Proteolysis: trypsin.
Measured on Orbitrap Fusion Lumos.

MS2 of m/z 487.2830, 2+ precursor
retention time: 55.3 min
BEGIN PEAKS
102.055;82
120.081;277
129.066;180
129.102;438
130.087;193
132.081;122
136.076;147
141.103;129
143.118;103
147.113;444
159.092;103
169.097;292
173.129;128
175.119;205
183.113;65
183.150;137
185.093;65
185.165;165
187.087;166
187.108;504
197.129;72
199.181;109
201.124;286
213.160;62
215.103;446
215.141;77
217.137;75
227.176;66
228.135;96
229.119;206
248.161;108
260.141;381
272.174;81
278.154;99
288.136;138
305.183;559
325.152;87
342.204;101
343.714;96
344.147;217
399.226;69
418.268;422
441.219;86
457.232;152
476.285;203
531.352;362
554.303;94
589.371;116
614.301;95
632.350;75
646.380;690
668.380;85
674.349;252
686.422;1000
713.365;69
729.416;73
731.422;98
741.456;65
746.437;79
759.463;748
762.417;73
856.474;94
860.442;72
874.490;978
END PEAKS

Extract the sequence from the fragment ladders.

The neutral mass calculated from the precursor m/z 487.2830 and charge 2+ is 972.551 Da.

y series from the C-terminal end, starting value H2O + H+ (19.018):
y1 147.113: +128.095 = K
y2 248.161: +101.048 = T
y3 305.183: +57.022 = G
y4 418.268: +113.085 = L/I
y5 531.352: +113.084 = L/I
y6 646.380: +115.028 = D
y7 759.463: +113.083 = L/I
y8 874.490: +115.027 = D
What is left from the last y ion to MH+: 99.07 = V

With a calculated mass of 972.549 Da, VDLDILGTK is the matched peptide. These steps cannot tell L from I.

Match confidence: very high
Interpreted peaks:
y1	147.113
y2	248.161
y3	305.183
y4	418.268
y5	531.352
y6	646.380
y7	759.463
y8	874.490
b2	215.103
y1-H2O	129.102
y1-NH3	130.087
y4-NH3++	201.124
y7-H2O	741.456
y8-H2O	856.474
a2	187.108
IL-CO internal	199.181
IL internal	227.176
DL internal	229.119
LDI internal	342.204
DLD internal	344.147
DILG internal	399.226
DLDI internal	457.232